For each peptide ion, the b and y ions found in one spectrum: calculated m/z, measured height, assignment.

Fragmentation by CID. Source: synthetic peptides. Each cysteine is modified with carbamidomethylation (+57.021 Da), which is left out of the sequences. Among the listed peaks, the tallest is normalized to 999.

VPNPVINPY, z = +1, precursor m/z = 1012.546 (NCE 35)
311.171: 40 (b3)
393.177: 30 (y3)
408.224: 110 (b4)
506.261: 50 (y4)
507.293: 160 (b5)
620.377: 440 (b6)
702.382: 220 (y6)
734.420: 999 (b7)
816.425: 40 (y7)
831.472: 70 (b8)
913.478: 30 (y8)

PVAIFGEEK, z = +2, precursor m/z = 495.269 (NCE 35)
197.128: 220 (b2)
268.166: 160 (b3)
276.155: 80 (y2)
381.250: 90 (b4)
462.219: 100 (y4)
528.318: 40 (b5)
609.288: 300 (y5)
714.382: 90 (b7)
722.372: 190 (y6)
793.409: 999 (y7)
843.425: 20 (b8)
892.477: 100 (y8)

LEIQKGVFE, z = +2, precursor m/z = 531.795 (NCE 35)
243.134: 470 (b2)
295.129: 430 (y2)
356.218: 100 (b3)
384.734: 30 (b7^2)
394.197: 30 (y3)
410.732: 250 (y7^2)
451.219: 60 (y4)
458.269: 140 (b8^2)
475.253: 80 (y8^2)
484.277: 120 (b4)
579.314: 110 (y5)
612.372: 50 (b5)
669.393: 30 (b6)
707.372: 270 (y6)
768.461: 430 (b7)
820.456: 999 (y7)
915.530: 240 (b8)
949.499: 60 (y8)

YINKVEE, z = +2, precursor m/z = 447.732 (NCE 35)
148.060: 80 (y1)
277.155: 310 (b2)
366.200: 20 (y6^2)
374.205: 50 (b6^2)
376.171: 10 (y3)
391.198: 40 (b3)
504.266: 40 (y4)
519.293: 40 (b4)
618.361: 999 (b5)
731.393: 40 (y6)
747.404: 220 (b6)

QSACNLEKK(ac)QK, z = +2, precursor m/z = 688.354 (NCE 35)
275.171: 120 (y2)
287.135: 40 (b3)
445.277: 490 (y3)
447.166: 60 (b4)
465.274: 60 (y7^2)
545.290: 220 (y8^2)
551.271: 130 (b9^2)
561.209: 110 (b5)
573.372: 789 (y4)
580.808: 619 (y9^2)
615.301: 999 (b10^2)
624.324: 480 (y10^2)
674.293: 30 (b6)
702.414: 320 (y5)
803.335: 170 (b7)
815.499: 190 (y6)
929.541: 220 (y7)
931.430: 290 (b8)
1089.572: 170 (y8)
1101.536: 160 (b9)
1160.609: 110 (y9)
1229.594: 450 (b10)
1247.641: 140 (y10)

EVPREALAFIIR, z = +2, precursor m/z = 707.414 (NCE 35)
288.203: 10 (y2)
401.287: 20 (y3)
482.272: 20 (b4)
507.274: 20 (b9^2)
544.832: 20 (y9^2)
548.355: 40 (y4)
563.816: 20 (b10^2)
593.359: 290 (y10^2)
611.315: 30 (b5)
619.393: 60 (y5)
620.358: 20 (b11^2)
642.893: 999 (y11^2)
732.477: 40 (y6)
795.436: 20 (b7)
803.514: 90 (y7)
866.473: 50 (b8)
932.556: 100 (y8)
1013.541: 70 (b9)
1126.625: 80 (b10)
1239.710: 100 (b11)

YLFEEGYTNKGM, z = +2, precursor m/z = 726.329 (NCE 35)
277.155: 500 (b2)
335.175: 166 (y3)
357.168: 55 (y6^2)
424.223: 222 (b3)
449.218: 222 (y4)
450.200: 55 (y8^2)
550.265: 389 (y5)
553.266: 222 (b4)
588.255: 555 (y10^2)
623.293: 166 (b10^2)
644.798: 222 (y11^2)
651.804: 721 (b11^2)
682.308: 999 (b5)
713.329: 611 (y6)
739.330: 111 (b6)
770.350: 833 (y7)
899.393: 500 (y8)
902.393: 444 (b7)
1003.441: 111 (b8)
1028.435: 389 (y9)
1117.484: 55 (b9)
1175.504: 666 (y10)
1245.579: 222 (b10)
1288.588: 111 (y11)
1302.600: 111 (b11)

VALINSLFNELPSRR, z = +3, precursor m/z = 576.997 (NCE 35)
171.113: 20 (b2)
284.197: 60 (b3)
397.281: 30 (b4)
509.775: 60 (y8^2)
511.324: 10 (b5)
566.317: 30 (y9^2)
609.833: 90 (y10^2)
666.855: 589 (y11^2)
723.397: 500 (y12^2)
779.939: 999 (y13^2)
815.457: 190 (y14^2)

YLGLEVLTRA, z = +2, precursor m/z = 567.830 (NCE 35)
246.156: 50 (y2)
277.155: 190 (b2)
334.176: 150 (b3)
347.204: 150 (y3)
401.245: 20 (y7^2)
429.756: 40 (y8^2)
447.260: 120 (b4)
460.288: 240 (y4)
486.298: 30 (y9^2)
523.306: 999 (b9^2)
559.356: 260 (y5)
576.303: 40 (b5)
675.371: 130 (b6)
688.399: 460 (y6)
788.455: 120 (b7)
801.483: 80 (y7)
858.504: 769 (y8)
889.503: 50 (b8)
971.588: 20 (y9)

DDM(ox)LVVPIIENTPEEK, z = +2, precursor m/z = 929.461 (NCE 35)
378.097: 70 (b3)
491.181: 80 (b4)
502.251: 50 (y4)
590.249: 260 (b5)
603.298: 10 (y5)
689.317: 360 (b6)
717.341: 20 (y6)
814.434: 10 (y14^2)
846.384: 80 (y7)
899.454: 40 (b8)
959.468: 60 (y8)
1012.538: 50 (b9)
1141.581: 20 (b10)
1169.605: 999 (y10)
1268.673: 400 (y11)
1356.672: 50 (b12)
1367.742: 50 (y12)

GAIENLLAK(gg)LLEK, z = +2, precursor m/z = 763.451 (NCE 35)
242.150: 60 (b3)
276.155: 150 (y2)
371.193: 20 (b4)
389.239: 210 (y3)
408.253: 40 (y6^2)
464.795: 50 (y7^2)
485.235: 260 (b5)
502.324: 609 (y4)
512.793: 60 (b9^2)
521.337: 70 (y8^2)
569.335: 120 (b10^2)
578.358: 60 (y9^2)
598.320: 310 (b6)
625.877: 250 (b11^2)
642.880: 320 (y10^2)
690.398: 170 (b12^2)
699.422: 280 (y11^2)
711.404: 210 (b7)
734.940: 969 (y12^2)
744.461: 919 (y5)
782.441: 130 (b8)
815.499: 999 (y6)
928.583: 699 (y7)
1024.579: 250 (b9)
1041.667: 250 (y8)
1137.663: 220 (b10)
1155.710: 360 (y9)
1250.747: 220 (b11)
1284.752: 200 (y10)
1379.789: 250 (b12)
1397.836: 20 (y11)

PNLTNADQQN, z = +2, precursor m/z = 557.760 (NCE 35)
212.103: 31 (b2)
261.119: 62 (y2)
325.187: 94 (b3)
389.178: 62 (y3)
426.235: 208 (b4)
504.205: 801 (y4)
540.278: 999 (b5)
575.242: 239 (y5)
611.315: 728 (b6)
689.285: 177 (y6)
726.342: 125 (b7)
790.333: 94 (y7)
854.400: 73 (b8)
903.417: 10 (y8)
982.459: 146 (b9)

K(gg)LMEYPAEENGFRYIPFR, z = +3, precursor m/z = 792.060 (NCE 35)
244.138: 10 (b3^2)
356.229: 260 (b2)
419.240: 90 (y3)
426.248: 10 (y6^2)
487.270: 300 (b3)
499.782: 10 (y7^2)
528.293: 20 (y8^2)
532.324: 30 (y4)
538.758: 20 (b8^2)
585.314: 340 (y9^2)
616.312: 160 (b4)
649.836: 260 (y10^2)
660.300: 10 (b10^2)
688.811: 20 (b11^2)
695.388: 60 (y5)
714.357: 40 (y11^2)
749.875: 60 (y12^2)
762.345: 50 (b12^2)
779.376: 290 (b5)
798.402: 250 (y13^2)
840.396: 20 (b13^2)
851.489: 10 (y6)
876.428: 20 (b6)
879.934: 999 (y14^2)
921.928: 10 (b14^2)
944.455: 709 (y15^2)
947.466: 20 (b7)
978.470: 50 (b15^2)
1009.975: 30 (y16^2)
1026.996: 10 (b16^2)
1055.578: 10 (y8)
1066.517: 210 (y17^2)
1076.508: 40 (b8)
1100.530: 20 (b17^2)
1169.621: 10 (y9)
1205.551: 30 (b9)

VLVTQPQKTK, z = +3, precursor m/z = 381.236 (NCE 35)
213.160: 120 (b2)
415.740: 60 (y7^2)
465.274: 999 (y8^2)
521.816: 80 (y9^2)